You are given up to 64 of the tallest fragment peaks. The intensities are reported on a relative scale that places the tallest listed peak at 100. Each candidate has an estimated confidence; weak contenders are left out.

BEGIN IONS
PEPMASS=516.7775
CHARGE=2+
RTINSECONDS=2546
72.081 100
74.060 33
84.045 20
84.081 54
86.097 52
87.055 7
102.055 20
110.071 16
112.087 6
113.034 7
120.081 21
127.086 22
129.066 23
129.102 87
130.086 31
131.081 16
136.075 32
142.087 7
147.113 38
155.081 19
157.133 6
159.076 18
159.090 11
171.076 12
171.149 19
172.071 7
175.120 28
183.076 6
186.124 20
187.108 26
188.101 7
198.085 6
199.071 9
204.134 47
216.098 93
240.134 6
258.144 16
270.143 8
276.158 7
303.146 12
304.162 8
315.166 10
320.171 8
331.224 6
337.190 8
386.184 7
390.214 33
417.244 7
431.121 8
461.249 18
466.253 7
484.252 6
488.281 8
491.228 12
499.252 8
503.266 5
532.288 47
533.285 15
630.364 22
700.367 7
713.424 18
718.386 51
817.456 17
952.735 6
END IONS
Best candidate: TNVK[Carboxymethyl]AAWGK
Posterior probability: 0.75
Matched peaks:
* 72.081 = imm(V)
* 74.060 = a1
* 84.081 = imm(K-17)
* 87.055 = imm(N)
* 129.102 = y1-18
* 130.086 = y1-17
* 147.113 = y1
* 159.090 = imm(W)
* 186.124 = y2-18
* 187.108 = y2-17
* 188.101 = a2
* 198.085 = b2-18
* 199.071 = b2-17
* 204.134 = y2
* 216.098 = b2
* 258.144 = int. K[Carboxymethyl]A
* 315.166 = b3
* 386.184 = int. AAWG
* 390.214 = y3
* 461.249 = y4
* 466.253 = y8^2
* 532.288 = y5
* 718.386 = y6
* 817.456 = y7

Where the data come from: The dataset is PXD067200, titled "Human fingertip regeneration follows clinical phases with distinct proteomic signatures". Taxonomy: Homo sapiens. Sample details: material: wound fluid; clinical group: fingertip amputation wound; treatment: silicone finger cap. The protease used was trypsin. Acquisition was done on Q Exactive HF.